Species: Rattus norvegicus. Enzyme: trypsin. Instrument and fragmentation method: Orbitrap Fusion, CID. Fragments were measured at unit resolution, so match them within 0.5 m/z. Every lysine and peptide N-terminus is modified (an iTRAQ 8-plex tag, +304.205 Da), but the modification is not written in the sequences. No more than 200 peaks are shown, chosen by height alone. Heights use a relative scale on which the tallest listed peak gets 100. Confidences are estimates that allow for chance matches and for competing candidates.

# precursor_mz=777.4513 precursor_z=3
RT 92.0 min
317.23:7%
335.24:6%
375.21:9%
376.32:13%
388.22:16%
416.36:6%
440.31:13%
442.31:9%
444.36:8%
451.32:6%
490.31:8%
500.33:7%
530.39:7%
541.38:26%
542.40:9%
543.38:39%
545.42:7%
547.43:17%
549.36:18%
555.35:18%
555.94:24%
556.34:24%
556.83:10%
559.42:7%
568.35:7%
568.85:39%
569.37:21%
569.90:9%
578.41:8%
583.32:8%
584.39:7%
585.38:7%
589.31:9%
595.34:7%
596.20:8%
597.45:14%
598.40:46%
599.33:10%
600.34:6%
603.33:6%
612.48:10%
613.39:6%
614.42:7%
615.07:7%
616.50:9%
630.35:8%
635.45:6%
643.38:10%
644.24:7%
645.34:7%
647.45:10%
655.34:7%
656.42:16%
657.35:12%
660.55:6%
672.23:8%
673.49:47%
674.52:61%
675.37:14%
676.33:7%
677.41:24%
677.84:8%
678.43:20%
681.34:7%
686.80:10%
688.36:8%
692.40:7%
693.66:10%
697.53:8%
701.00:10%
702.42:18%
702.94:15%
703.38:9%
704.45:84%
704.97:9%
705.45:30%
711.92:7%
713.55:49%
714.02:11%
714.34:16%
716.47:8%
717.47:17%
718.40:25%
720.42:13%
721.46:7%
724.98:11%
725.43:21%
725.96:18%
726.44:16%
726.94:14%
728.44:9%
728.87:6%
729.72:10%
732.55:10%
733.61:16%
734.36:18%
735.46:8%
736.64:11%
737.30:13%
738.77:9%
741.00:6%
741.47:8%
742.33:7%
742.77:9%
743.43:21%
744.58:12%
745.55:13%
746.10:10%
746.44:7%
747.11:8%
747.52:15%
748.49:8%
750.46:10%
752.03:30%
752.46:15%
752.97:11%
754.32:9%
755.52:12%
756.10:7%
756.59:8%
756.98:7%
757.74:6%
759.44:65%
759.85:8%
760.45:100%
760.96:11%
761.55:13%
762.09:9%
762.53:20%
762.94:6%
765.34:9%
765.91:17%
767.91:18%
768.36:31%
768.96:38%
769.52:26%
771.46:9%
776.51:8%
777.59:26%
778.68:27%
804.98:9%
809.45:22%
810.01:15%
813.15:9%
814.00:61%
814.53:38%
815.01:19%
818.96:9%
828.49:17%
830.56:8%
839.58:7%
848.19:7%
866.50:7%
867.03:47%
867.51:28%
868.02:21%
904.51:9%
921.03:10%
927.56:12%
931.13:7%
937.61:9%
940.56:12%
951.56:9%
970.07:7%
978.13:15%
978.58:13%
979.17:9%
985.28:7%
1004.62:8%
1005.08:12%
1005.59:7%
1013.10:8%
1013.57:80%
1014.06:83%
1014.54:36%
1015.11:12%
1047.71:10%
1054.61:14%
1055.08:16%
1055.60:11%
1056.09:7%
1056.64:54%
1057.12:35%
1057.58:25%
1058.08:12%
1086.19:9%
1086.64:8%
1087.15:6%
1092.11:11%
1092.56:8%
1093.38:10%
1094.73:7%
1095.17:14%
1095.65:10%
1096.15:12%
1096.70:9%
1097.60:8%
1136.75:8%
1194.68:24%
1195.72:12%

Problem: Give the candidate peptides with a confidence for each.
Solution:
- ANVDKPGLVDDFK (99%)

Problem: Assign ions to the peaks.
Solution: 376.32 (b1), 451.32 (y1), 490.31 (b2), 543.38 (y9^3), 549.36 (y7^2), 568.85 (b5^2), 589.31 (b3), 598.40 (y2), 599.33 (y2 iso1), 704.45 (b4), 713.55 (y3), 752.03 (b9^2), 814.00 (y9^2), 828.49 (y4), 867.03 (b11^2), 927.56 (y5), 940.56 (b12^2), 978.13 (y12^2), 1136.75 (b5), 1194.68 (y8), 1195.72 (y8 iso1)

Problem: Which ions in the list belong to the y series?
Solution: y1, y2, y3, y4, y5, y7, y8, y9 and y12.

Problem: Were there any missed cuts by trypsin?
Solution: No site was missed.

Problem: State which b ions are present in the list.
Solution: b1, b2, b3, b4, b5, b9, b11 and b12.